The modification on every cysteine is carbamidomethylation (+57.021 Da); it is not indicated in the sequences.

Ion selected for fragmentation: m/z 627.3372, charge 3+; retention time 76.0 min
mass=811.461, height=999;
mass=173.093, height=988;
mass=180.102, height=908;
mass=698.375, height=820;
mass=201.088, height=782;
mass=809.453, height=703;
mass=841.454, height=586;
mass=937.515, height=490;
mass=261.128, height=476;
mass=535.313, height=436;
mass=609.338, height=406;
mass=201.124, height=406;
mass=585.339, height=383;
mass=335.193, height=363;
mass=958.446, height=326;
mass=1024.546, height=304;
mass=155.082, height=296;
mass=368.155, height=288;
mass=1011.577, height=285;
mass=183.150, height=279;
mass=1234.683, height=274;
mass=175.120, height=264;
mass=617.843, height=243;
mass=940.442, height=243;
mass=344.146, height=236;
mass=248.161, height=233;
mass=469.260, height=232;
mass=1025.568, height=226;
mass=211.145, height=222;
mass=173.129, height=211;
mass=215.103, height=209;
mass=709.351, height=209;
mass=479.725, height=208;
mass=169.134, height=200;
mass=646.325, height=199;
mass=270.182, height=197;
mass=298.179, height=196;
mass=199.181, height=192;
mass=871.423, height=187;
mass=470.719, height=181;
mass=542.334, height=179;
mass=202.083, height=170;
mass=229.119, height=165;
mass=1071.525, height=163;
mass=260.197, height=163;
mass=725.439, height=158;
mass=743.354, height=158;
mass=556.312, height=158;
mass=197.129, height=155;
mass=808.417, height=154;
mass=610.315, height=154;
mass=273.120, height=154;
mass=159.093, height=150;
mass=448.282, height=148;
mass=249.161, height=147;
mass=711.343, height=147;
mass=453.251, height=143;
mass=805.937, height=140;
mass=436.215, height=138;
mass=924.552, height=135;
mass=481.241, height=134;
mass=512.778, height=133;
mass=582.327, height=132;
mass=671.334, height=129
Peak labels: y_6 at 725.439, y_8 at 937.515, y_8^2+ at 469.260, y_9 at 1024.546, y_9^2+ at 512.778, y_11 at 1234.683, y_11^2+ at 617.843, b_2 at 261.128, b_7 at 646.325, y_11-NH3^2+ at 609.338, b_2-CH4SO at 197.129, b_7-CH4SO at 582.327
Candidate: LM[Oxidation]ISGGAPLSPDTHLQVK (90%)
Elemental formula: C82H138N22O26S
Calculated mass: 1878.9873 Da
Precursor mass error: +1.3 ppm
Explained intensity: 17%
Cleavages seen: 5 of 17
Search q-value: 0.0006
Observed mass: 1878.990 Da
Another precursor seems to contribute: AEAM[Oxidation]RPAQSILYSLSTK, charge 3, m/z 628.00; its peaks: b_2 at 201.088, y_2 at 248.161, y_3 at 335.193, y_5 at 535.313, y_6 at 698.375, b_7 at 743.354, y_7 at 811.461, b_9 at 958.446, y_9 at 1011.577, b_10 at 1071.525

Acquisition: Sample from Bombyx mori. Conditions of this sample: material: whole animal; time: pupa, day 3 post-pupation; stage: pupa. The digestion used trypsin. The measurements used Orbitrap Exploris 480 as the mass spectrometer and HCD for fragmentation.